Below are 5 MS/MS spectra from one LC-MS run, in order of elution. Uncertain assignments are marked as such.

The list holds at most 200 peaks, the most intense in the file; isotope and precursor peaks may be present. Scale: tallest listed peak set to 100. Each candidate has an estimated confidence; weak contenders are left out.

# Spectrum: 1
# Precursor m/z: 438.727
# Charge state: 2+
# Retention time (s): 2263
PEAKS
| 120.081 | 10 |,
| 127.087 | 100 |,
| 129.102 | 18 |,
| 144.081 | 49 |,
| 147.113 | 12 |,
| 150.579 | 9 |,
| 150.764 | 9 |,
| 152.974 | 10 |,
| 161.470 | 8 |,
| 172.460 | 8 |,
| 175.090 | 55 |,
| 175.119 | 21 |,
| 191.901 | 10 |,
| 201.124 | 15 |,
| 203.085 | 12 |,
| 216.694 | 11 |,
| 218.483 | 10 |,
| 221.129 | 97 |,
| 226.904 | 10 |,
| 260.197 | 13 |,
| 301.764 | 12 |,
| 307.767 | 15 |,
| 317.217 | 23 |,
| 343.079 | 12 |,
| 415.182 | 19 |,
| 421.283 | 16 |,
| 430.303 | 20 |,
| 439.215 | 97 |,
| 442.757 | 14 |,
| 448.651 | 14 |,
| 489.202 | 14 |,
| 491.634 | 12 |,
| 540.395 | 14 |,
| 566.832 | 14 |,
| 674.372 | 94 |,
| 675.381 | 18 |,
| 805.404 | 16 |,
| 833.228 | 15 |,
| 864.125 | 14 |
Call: AMDEIGLK - high
PTMs: none; Calculated monoisotopic mass: 875.4423 Da; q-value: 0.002
Assigned peaks:
mz,ion
129.102,y1-H2O
147.113,y1
175.090,a2
203.085,b2
260.197,y2
317.217,y3
415.182,internal DEIG
430.303,y4
489.202,internal MDEI
674.372,y6
675.381,y6 13C

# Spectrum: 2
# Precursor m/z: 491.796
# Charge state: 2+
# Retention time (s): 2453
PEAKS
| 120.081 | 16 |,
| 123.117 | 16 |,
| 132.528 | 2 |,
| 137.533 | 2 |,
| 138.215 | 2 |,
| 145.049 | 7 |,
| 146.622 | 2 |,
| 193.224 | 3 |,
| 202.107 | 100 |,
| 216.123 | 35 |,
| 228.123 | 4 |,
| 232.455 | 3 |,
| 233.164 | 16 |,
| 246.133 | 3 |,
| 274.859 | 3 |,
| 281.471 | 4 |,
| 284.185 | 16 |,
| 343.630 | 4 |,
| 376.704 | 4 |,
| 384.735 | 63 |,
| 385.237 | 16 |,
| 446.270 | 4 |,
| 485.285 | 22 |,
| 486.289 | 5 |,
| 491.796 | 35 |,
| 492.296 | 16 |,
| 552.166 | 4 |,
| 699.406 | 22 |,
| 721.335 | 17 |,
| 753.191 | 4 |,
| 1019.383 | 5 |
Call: no confident match

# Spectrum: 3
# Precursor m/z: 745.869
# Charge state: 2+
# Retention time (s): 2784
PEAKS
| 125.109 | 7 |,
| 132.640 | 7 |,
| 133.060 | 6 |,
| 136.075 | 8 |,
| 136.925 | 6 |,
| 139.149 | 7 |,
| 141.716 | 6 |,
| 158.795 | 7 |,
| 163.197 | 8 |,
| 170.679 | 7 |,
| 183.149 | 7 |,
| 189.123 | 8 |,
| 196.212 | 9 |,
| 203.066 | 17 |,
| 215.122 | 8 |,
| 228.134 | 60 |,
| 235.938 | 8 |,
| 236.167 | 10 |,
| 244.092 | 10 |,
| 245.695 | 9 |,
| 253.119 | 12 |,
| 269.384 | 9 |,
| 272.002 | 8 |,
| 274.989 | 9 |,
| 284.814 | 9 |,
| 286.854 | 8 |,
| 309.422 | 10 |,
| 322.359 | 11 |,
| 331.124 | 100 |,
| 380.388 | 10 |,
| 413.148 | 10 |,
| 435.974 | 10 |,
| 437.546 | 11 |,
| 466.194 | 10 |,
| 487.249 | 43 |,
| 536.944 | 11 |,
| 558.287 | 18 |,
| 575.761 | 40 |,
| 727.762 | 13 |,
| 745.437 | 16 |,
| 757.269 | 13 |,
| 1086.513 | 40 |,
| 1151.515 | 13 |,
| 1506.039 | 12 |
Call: LNLPNM[+15.9949]AYAPQDK - moderate
Assigned peaks:
mz,ion
136.075,Y immonium
228.134,b2
487.249,y4
558.287,y5
575.761,y10(2+)

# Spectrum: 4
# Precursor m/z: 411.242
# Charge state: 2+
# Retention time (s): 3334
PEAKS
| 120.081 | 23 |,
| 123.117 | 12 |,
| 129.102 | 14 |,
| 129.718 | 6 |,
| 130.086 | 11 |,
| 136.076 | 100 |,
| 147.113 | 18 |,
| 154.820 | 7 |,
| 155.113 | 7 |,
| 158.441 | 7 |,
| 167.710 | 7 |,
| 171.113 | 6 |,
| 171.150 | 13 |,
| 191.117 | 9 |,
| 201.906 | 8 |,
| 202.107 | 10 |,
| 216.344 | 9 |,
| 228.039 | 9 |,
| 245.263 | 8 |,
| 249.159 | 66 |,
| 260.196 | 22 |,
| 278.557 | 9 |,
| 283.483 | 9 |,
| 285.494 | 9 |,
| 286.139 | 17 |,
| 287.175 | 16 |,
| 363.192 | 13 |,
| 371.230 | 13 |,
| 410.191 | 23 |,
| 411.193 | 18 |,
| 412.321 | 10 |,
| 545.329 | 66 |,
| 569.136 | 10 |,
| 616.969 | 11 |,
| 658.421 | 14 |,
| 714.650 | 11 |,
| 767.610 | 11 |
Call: YLGLDIK - moderate
Assigned peaks:
mz,ion
129.102,y1-H2O
130.086,y1-NH3
136.076,Y immonium
147.113,y1
171.113,internal LG
249.159,a2
260.196,y2
286.139,internal GLD
545.329,y5
658.421,y6

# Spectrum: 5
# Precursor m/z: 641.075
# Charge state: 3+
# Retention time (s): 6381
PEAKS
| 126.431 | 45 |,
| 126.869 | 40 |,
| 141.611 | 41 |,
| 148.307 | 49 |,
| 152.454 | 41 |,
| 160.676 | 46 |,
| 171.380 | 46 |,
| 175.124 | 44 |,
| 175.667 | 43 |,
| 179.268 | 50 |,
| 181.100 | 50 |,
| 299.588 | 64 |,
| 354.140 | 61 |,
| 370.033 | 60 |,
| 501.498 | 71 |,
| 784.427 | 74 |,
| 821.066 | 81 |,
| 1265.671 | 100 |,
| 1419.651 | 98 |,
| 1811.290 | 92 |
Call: no reliable match

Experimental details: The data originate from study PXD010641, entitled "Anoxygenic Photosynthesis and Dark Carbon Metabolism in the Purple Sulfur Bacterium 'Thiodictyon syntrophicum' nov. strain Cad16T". Sample species: Candidatus Thiodictyon syntrophicum str. Cad16. Purple sulfur bacterium str. Cad16T cultures were incubated in dialysis bags in the Lake Cadagno chemocline for three months. Samples were taken during day (light) and night (dark) to compare the proteome by label-free quantitative proteomics. Experimental condition: strain: Cad16T; genome: GCA_002813775.1; material: cells from in situ dialysis bag culture; medium: autotrophic Pfennig's medium II; setting: Lake Cadagno chemocline, in situ. Protein digestion was performed with trypsin. Data were collected with HCD fragmentation on Q Exactive.